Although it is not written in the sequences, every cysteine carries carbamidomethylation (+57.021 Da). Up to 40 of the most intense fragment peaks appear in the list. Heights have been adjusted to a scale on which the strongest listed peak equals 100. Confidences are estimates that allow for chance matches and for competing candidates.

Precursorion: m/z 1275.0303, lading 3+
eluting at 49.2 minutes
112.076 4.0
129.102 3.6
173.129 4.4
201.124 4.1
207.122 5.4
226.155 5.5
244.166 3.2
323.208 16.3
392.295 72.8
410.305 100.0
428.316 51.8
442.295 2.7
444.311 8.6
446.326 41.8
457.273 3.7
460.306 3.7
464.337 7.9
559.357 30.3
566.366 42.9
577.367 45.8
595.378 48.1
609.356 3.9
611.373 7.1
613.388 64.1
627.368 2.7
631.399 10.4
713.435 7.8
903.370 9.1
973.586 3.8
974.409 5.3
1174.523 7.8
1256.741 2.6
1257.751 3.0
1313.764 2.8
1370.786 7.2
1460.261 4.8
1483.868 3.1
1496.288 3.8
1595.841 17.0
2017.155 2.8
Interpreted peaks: {"y2": 244.166, "y5": 566.366, "y6": 713.435, "y8": 973.586, "y11": 1256.741, "y12": 1313.764, "y13": 1370.786, "y14": 1483.868, "y1-18": 129.102, "y2-18": 226.155, "b11-18": 1257.751}
Rank 1: RIEPRIPKPSTPPGSSCPPGN(deam)ILGGPSVFIFPPKPK (confidence 55%)

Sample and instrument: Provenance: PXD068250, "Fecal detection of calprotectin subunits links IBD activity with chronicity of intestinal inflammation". The origin of the sample is Homo sapiens. The proteins had been digested by trypsin. The peptide ions were fragmented by HCD; the mass spectrometer was Orbitrap Eclipse.